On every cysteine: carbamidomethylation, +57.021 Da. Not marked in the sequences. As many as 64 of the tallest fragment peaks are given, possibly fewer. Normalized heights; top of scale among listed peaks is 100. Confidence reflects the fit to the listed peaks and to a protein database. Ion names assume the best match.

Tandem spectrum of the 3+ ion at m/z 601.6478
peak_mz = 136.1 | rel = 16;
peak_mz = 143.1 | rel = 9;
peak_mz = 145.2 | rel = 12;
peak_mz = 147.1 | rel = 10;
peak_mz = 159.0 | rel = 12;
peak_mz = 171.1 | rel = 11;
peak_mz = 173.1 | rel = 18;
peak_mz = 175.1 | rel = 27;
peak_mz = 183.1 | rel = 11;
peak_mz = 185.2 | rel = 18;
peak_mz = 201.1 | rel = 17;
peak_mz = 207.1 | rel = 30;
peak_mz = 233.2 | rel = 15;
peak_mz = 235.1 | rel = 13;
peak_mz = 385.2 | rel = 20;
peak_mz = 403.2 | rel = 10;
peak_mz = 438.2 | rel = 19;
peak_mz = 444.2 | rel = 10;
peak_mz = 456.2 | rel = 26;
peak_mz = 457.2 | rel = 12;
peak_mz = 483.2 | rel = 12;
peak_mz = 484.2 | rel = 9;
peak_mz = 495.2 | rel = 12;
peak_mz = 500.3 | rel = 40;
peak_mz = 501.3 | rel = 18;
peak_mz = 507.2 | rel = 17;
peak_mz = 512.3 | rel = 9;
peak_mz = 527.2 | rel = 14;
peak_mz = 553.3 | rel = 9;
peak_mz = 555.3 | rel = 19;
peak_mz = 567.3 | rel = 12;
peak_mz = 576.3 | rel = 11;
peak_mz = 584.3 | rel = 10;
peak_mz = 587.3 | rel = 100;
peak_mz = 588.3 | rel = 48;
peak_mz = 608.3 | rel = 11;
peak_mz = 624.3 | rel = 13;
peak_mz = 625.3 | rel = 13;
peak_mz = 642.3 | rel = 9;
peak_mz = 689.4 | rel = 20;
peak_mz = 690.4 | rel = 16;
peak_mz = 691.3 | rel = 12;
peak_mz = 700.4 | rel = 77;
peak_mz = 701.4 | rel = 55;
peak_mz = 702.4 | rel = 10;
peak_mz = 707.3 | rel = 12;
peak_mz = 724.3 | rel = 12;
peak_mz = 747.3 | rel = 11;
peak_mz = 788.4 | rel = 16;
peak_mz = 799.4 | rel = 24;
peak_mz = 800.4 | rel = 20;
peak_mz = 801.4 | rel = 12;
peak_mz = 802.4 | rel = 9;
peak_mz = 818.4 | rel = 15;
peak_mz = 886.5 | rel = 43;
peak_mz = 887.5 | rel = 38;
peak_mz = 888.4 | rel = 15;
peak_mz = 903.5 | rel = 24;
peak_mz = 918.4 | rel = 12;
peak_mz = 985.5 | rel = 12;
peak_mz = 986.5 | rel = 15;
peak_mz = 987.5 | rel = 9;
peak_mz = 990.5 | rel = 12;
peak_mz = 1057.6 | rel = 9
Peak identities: 136.1 (imm Y), 175.1 (y1), 207.1 (a2), 235.1 (b2), 403.2 (y3), 444.2 (y8^2), 483.2 (y4-17), 500.3 (y4), 501.3 (y4 13C), 587.3 (y5), 588.3 (y5 13C), 700.4 (y6), 747.3 (b7), 799.4 (y7), 818.4 (b8), 886.5 (y8), 985.5 (y9), 986.5 (b10-18), 987.5 (b10-18 13C)
Peptide call: AYQPSAEAVSVISPIDR
How sure: very high, 99%
Precursor mass error: +0.3 ppm | Share of listed intensity explained: 44% | Cleavages seen: 10 of 16 | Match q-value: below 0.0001 | Protein: 1,4-alpha-glucan branching enzyme GlgB (glgB, Q114I1) | Residues: 40-56 | Order taken from the database: A1-Y2, Q3-E7, I15-D16

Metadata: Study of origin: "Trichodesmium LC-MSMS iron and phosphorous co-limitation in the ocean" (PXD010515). Sampled organism(s): Trichodesmium erythraeum IMS101. Conditions of this sample: strain: IMS101. The enzyme used for digestion was trypsin. Acquisition instrument: Orbitrap Fusion. Expect fragment mass errors of up to 0.5 m/z.